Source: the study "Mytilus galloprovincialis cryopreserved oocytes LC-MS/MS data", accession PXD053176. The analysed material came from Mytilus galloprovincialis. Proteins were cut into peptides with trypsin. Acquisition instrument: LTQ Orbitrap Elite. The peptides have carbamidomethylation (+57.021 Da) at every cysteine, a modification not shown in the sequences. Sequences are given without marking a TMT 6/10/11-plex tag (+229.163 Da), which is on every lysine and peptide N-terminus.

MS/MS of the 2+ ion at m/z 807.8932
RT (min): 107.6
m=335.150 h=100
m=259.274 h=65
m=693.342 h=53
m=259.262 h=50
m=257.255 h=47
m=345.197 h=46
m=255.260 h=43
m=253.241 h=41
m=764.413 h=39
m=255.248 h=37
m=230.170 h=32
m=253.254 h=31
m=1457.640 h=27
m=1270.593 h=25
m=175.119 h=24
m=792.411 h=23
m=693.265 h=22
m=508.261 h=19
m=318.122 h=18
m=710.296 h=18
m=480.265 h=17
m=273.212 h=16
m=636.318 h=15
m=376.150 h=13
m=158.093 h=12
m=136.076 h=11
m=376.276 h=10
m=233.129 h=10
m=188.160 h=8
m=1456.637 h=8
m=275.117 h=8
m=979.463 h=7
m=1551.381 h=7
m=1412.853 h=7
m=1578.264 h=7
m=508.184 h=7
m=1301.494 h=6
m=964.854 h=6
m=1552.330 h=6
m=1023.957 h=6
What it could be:
1. DYQGVIPYDCR	0.99
Elemental formula: C68[13C]4H108N17[15N]O22S; Monoisotopic mass: 1613.7711 Da; Error: +0.5 ppm; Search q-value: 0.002; Protein: ZP domain-containing protein (MGAL_10B092355A, A0A8B6GHH0)
Annotation: 136.08 (imm. Y), 158.09 (y1-NH3), 175.12 (y1), 230.17 (intact tag), 318.12 (y2-NH3), 335.15 (y2), 345.20 (b1), 376.15 (int(PYD)), 480.27 (a2), 508.26 (b2), 636.32 (b3), 693.27 (y5-NH3), 693.34 (b4), 710.30 (y5), 764.41 (a5), 792.41 (b5), 979.46 (y8), 1270.59 (y10)